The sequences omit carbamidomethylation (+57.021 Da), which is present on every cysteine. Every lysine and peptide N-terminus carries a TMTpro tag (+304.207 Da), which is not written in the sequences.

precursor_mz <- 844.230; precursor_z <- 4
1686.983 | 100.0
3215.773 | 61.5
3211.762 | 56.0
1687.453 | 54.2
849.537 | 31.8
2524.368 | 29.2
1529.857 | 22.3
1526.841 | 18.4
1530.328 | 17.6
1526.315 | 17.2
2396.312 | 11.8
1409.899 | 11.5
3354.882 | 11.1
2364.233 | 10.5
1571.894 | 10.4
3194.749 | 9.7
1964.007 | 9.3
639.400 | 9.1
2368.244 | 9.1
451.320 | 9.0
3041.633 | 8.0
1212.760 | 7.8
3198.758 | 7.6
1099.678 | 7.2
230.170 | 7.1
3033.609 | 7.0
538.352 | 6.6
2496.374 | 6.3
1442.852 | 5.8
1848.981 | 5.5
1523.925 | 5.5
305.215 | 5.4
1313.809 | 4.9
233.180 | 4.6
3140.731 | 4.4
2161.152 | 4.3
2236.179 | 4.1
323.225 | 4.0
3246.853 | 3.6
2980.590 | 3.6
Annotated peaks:
mz,ion
451.320,y1+ +K
538.352,y2+ +S
639.400,y3+ +T
849.537,y5+ +PL
1409.899,y7+ +KQ
1099.678,b5+
1212.760,b6+ +L
1313.809,b7+ +T
1442.852,b8+ +E
1571.894,b9+ +E
1687.453,p++
305.215,whole tag
Possible identities:
* KGGFTLTEEYDDKQPLTSK [0.99]
Elemental formula: C127[13C]28H249N27[15N]8O46
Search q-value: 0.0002

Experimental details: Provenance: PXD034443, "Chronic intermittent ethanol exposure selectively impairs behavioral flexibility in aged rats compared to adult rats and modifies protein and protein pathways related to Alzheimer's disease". The biological source of the sample is Rattus norvegicus. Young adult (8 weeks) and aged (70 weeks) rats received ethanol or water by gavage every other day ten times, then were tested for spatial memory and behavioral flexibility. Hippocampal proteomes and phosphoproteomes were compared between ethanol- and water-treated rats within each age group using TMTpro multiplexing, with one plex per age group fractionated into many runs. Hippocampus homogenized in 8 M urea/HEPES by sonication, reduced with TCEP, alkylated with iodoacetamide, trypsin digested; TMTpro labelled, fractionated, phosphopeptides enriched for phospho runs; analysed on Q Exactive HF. The digestion used trypsin. The mass spectrometer was Q Exactive HF.